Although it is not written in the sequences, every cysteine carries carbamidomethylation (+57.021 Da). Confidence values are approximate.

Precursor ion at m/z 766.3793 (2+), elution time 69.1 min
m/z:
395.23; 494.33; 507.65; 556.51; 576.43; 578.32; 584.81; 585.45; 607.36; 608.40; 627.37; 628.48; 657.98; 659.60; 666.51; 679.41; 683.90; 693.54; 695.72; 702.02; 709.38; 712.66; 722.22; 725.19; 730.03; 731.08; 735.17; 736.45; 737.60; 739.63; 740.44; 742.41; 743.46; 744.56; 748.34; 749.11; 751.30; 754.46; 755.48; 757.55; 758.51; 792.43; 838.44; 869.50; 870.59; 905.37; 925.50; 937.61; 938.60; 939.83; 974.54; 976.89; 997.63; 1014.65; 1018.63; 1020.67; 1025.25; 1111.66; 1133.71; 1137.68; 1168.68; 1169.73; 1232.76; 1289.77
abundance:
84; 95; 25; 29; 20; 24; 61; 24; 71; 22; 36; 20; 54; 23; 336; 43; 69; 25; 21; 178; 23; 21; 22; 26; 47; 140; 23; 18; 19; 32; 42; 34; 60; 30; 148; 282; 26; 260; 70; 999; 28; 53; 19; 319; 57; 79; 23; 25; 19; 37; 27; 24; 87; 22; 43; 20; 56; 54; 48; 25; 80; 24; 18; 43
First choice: EAYGNKDFIVGYR, 0.99
Chemical formula: C70H102N18O21
Calculated mass: 1530.7467 Da
Error: -1.7 ppm
Intensity explained: 60%
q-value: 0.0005
Residues whose order the peaks leave open: G11-R13
Ions assigned:
395.23: y3+
494.33: y4+
607.36: y5+
754.46: y6+
869.50: y7+
997.63: y8+
1111.66: y9+
1168.68: y10+
584.81: y10++
666.51: y11++
702.02: y12++
925.50: b8+
1137.68: b10+
736.45: y6-H2O+
757.55: parent-H2O++
608.40: y5+ 13C
755.48: y6+ 13C
870.59: y7+ 13C
1169.73: y10+ 13C

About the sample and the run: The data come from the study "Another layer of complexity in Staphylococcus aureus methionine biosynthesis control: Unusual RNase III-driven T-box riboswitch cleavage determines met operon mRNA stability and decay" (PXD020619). Biological source: Staphylococcus aureus subsp. aureus str. Newman. The protease used was trypsin. Acquired with CID fragmentation. Fragment tolerance: 0.5 m/z.